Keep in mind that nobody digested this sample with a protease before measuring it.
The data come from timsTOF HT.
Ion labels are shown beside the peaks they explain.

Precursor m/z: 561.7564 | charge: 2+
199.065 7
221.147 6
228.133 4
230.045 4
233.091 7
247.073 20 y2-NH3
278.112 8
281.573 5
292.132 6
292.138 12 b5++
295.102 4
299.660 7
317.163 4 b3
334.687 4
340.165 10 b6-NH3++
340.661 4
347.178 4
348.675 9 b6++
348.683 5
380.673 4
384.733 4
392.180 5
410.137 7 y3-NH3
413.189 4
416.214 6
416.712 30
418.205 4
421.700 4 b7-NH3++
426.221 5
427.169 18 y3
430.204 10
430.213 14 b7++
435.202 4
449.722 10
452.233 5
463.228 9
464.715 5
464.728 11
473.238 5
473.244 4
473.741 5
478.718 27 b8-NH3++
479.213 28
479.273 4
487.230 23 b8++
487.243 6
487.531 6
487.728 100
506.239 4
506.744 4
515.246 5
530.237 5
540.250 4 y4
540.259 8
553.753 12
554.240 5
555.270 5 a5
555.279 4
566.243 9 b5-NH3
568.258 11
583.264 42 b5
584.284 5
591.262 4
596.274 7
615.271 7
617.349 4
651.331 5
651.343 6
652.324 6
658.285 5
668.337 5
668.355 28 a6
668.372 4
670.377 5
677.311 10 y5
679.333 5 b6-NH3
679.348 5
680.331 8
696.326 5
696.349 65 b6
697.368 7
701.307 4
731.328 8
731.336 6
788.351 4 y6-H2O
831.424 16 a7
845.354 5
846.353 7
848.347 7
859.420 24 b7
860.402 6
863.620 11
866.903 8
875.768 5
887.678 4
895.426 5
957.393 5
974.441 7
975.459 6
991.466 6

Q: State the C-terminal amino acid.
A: M (methionine).

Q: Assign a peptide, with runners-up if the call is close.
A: KGMEHLYNM (0.99)

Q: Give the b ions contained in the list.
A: b3, b5, b6, b7 and b8.

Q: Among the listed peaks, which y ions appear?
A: y3, y4 and y5.